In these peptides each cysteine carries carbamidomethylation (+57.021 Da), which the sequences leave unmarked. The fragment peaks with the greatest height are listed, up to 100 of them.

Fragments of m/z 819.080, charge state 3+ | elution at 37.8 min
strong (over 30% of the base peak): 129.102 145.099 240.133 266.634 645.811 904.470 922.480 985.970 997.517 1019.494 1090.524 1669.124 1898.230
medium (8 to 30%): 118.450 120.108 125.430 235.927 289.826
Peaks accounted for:
904.470: y9
1019.494: y10
1090.524: y11
645.811: y13^2
985.970: y20^2
997.517: b11
129.102: y1-18
145.099: a2
240.133: internal PAA
Top hit: ATAAAVKPSAEPAAEAN(+0.98)GSAEGKVEK (confidence 60%)

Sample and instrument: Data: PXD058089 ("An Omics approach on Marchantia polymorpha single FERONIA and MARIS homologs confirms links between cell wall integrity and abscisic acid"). The biological source of the sample is Marchantia polymorpha. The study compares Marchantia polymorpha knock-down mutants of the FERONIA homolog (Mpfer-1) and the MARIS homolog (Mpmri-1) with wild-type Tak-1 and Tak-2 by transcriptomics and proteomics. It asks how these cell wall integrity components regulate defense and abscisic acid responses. Enzymatic digestion was performed using trypsin. Fragmentation by HCD; spectra measured on Q Exactive Plus.